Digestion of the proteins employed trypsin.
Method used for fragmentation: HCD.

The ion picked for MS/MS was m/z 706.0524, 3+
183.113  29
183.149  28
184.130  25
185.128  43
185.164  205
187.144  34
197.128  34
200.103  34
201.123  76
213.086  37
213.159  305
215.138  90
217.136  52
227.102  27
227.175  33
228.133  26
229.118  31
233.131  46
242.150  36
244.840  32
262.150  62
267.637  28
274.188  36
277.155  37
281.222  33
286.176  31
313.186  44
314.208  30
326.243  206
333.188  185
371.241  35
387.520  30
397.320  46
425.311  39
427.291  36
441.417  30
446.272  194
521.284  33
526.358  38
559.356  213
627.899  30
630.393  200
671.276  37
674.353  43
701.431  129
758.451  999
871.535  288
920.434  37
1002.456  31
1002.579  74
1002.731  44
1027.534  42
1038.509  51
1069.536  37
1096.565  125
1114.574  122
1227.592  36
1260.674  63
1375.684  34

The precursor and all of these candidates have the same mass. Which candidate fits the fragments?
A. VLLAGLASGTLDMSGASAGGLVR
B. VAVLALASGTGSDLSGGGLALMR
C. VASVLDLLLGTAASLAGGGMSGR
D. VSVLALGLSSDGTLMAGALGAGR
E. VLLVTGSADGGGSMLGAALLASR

E - VLLVTGSADGGGSMLGAALLASR. Ion matches (b and y): 3 for A, 0 for B, 0 for C, 1 for D and 16 for E.

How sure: 99%
What each peak is:
| m/z | ion |
|---|---|
| 262.150 | y2 +SR |
| 333.188 | y3 +A |
| 446.272 | y4 +L |
| 559.356 | y5 +L |
| 630.393 | y6 +A |
| 701.431 | y7 +A |
| 758.451 | y8 +G |
| 871.535 | y9 +L |
| 1002.579 | y10 +M |
| 1260.674 | y14 |
| 213.159 | b2 +VL |
| 326.243 | b3 +L |
| 425.311 | b4 +V |
| 526.358 | b5 +T |
| 1027.534 | b12 |
| 1114.574 | b13 +S |
| 1096.565 | b13-18 |
| 1227.592 | b14-18 |
| 185.164 | a2 |
| 397.320 | a4 |
| 183.113 | internal VT-18 |
| 185.128 | internal AL |
| 200.103 | internal GAA |
| 201.123 | internal VT |
| 227.175 | internal LL |
| 242.150 | internal LGA |
| 313.186 | internal LGAA |
| 314.208 | internal LVT |
| 427.291 | internal LLVT |